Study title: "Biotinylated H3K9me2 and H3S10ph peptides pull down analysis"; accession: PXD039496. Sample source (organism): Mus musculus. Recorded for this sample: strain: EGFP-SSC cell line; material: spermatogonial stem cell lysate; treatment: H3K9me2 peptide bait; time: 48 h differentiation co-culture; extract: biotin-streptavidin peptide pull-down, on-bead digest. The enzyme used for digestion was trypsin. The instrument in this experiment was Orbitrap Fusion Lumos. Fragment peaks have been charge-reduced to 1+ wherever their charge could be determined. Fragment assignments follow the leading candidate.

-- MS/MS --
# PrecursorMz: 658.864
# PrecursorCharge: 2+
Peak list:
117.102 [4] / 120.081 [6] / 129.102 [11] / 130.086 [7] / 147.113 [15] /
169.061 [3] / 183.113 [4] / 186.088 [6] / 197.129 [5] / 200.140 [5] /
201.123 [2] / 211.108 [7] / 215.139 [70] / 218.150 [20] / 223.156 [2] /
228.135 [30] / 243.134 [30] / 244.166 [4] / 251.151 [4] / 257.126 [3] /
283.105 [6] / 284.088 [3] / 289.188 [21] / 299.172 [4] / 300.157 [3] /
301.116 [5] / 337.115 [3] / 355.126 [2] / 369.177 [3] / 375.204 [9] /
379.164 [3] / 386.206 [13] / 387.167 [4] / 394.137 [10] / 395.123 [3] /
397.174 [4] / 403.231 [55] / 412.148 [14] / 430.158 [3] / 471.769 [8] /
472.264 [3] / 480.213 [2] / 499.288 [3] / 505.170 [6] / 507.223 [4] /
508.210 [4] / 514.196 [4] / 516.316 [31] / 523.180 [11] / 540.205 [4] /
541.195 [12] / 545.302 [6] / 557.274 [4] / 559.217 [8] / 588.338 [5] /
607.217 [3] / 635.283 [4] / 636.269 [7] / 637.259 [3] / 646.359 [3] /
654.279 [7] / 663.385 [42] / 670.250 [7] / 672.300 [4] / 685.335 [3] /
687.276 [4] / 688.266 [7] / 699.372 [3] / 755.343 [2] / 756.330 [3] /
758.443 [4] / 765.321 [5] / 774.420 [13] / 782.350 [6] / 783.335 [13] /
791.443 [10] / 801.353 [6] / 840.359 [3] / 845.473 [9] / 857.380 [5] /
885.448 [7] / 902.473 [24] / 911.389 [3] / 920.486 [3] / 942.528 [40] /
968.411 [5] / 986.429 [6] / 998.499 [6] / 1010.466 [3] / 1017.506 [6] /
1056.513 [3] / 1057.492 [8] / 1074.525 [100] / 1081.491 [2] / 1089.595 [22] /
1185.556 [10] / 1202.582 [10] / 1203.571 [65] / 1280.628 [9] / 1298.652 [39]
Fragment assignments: {"y1 +K": 147.113, "y2 +P": 244.166, "y6": 588.338, "y8 +GL": 758.443, "y9 +S": 845.473, "y10 +P": 942.528, "y10^2": 471.769, "y11 +F": 1089.595, "y11^2": 545.302, "b2 +VQ": 228.135, "b3 +F": 375.204, "y1-18": 129.102, "y1-17": 130.086, "b2-17": 211.108, "a2": 200.140, "Imm-F": 120.081}
Interpretation: VQFPSGLSGLSPK
Est. probability: 99%
Modified residues: none
Elemental formula: C60H97N15O18
Precursor neutral mass: 1315.713 Da
Peptide ends: one end was not made by the enzyme